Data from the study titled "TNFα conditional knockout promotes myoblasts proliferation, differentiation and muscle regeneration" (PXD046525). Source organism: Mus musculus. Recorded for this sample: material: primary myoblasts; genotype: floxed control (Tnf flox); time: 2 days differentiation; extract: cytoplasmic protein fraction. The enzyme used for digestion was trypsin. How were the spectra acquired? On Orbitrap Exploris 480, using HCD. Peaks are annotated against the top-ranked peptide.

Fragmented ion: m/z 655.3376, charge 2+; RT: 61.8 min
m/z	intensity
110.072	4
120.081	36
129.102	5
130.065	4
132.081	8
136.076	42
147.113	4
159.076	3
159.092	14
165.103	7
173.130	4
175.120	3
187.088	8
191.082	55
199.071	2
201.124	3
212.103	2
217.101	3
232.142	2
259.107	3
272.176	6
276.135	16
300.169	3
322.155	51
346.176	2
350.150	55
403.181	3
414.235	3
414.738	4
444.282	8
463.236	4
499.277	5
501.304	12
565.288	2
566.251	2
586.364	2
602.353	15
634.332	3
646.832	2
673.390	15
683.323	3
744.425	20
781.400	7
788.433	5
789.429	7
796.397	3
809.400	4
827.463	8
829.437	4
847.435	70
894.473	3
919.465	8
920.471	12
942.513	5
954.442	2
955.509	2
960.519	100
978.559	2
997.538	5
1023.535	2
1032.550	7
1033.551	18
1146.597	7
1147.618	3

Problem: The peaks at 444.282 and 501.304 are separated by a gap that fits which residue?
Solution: Delta = 57.022; match: glycine (G) (residue mass 57.021).

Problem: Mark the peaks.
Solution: 147.11 = y1 +K; 444.28 = y4 +PSI; 501.30 = y5 +G; 602.35 = y6 +T; 673.39 = y7 +A; 744.43 = y8 +A; 847.44 = y9 +C; 960.52 = y10 +L; 1146.60 = y11 +W; 350.15 = b2 +YW; 463.24 = b3 +L; 129.10 = y1-H2O; 942.51 = y10-H2O; 565.29 = y11-NH3++; 322.16 = a2; 159.08 = int(TG); 173.13 = int(SI-CO); 201.12 = int(SI); 217.10 = int(LC); 272.18 = int(WL-CO); 300.17 = int(WL); 403.18 = int(WLC); 136.08 = imm(Y); 159.09 = imm(W)

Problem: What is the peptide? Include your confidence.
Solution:
1. YWLCAATGPSIK - very high, 99%